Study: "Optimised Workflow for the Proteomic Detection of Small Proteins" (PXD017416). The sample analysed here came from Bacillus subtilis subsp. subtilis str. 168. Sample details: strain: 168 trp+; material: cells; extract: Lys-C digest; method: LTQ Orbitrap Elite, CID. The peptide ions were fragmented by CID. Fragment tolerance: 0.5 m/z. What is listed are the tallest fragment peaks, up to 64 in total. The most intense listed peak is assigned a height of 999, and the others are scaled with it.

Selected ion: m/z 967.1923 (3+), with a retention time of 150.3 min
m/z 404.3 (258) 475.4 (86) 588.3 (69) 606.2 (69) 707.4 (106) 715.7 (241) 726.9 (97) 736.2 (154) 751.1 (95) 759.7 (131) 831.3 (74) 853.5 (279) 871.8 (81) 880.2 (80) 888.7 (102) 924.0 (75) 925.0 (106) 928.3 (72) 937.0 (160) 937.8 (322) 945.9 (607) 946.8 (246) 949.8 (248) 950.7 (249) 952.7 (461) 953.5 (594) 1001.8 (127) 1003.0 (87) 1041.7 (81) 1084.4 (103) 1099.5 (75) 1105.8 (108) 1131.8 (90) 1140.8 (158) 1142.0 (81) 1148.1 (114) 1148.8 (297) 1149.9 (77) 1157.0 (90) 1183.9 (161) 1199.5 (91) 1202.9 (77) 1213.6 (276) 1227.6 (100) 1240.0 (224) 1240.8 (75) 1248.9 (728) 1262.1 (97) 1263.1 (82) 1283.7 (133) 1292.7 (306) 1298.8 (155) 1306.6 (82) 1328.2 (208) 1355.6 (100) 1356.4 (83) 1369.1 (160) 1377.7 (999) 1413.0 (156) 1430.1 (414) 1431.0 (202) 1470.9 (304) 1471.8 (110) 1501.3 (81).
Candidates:
1) SSIPAADKAEAVVC[Carbamidomethyl]APALFLEK[Carbamyl]LASAVK - fairly high
Mods: carbamidomethylation on C14 and carbamylation on K22
Elemental formula: C129H215N33O40S
Calculated monoisotopic mass: 2898.5525 Da
Error: +0.9 ppm
Cleavages seen: 14 of 27
Taxon: Bacillus subtilis
Stretches of unproven order: S1-A11, P16-A17, S25-V27
Labelled peaks: 404.3 (y4), 475.4 (y5), 588.3 (y6), 715.7 (y13(2+)), 736.2 (b15(2+)), 751.1 (y14(2+)), 759.7 (y7), 831.3 (y15(2+)), 888.7 (y8), 952.7 (b10-H2O), 1001.8 (y9), 1041.7 (b11), 1131.8 (y10-NH3), 1140.8 (b12), 1142.0 (b12 M+1), 1148.8 (y10), 1149.9 (y10 M+1), 1157.0 (b22(2+)), 1213.6 (b23(2+)), 1240.0 (b13 or b24-H2O(2+)), 1248.9 (b24(2+)), 1262.1 (y11), 1263.1 (y11 M+1), 1377.7 (b27(2+)), 1413.0 (y13-NH3), 1430.1 (y13), 1431.0 (y13 M+1), 1470.9 (b15), 1471.8 (b15 M+1)